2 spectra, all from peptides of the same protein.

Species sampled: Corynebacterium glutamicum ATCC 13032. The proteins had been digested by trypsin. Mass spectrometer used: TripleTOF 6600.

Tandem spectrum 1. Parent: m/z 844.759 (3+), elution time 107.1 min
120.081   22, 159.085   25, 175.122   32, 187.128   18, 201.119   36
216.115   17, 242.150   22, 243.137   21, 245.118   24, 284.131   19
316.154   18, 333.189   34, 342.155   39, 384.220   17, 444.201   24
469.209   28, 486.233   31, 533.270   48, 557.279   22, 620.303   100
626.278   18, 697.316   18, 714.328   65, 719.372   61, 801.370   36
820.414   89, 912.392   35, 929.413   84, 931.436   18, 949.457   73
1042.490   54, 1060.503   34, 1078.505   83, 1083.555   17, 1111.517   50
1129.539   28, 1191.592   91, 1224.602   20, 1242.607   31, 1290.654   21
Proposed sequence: KGDNAPMSQISLVLEETVSAEASR
Confidence in the match: secure
Close rivals: nothing close
Interpreted peaks:
y1 175.122
int QI 242.150
int LE 243.137
y3 333.189
b5-NH3 469.209
b5 486.233
y5 533.270
int PMSQI 557.279
y6 620.303
b7 714.328
y7 719.372
b8 801.370
y8 820.414
b9-NH3 912.392
b9 929.413
y9-H2O 931.436
y9 949.457
b10 1042.490
y10-H2O 1060.503
y10 1078.505
b11-H2O 1111.517
b11 1129.539
y11 1191.592
b12-H2O 1224.602
b12 1242.607
y12 1290.654

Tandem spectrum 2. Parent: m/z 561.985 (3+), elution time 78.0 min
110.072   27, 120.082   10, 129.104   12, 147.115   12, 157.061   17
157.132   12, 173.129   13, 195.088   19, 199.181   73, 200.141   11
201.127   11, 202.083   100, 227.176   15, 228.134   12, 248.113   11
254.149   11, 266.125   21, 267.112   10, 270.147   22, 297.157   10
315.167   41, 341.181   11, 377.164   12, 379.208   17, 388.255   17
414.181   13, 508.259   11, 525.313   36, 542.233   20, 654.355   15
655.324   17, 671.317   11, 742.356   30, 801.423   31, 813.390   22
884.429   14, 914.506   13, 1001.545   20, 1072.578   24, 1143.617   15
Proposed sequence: ILSNLAASLFEHGAIK
Confidence in the match: secure
Close rivals: nothing close
Interpreted peaks:
H immonium 110.072
F immonium 120.082
y1 147.115
a2 199.181
b2 227.176
int HGA 266.125
int LSN-H2O 297.157
int LSN 315.167
int HGAI 379.208
y4 388.255
int FEH 414.181
y5 525.313
y6 654.355
y7 801.423
y8 914.506
y9 1001.545
y10 1072.578
y11 1143.617

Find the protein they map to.
Large ribosomal subunit protein bL17 (rplQ, Q8NSV1).

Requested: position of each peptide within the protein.
ILSNLAASLFEHGAIK (20-35), KGDNAPMSQISLVLEETVSAEASR (104-127).

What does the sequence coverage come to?
25% of the protein: 40 of 163 residues.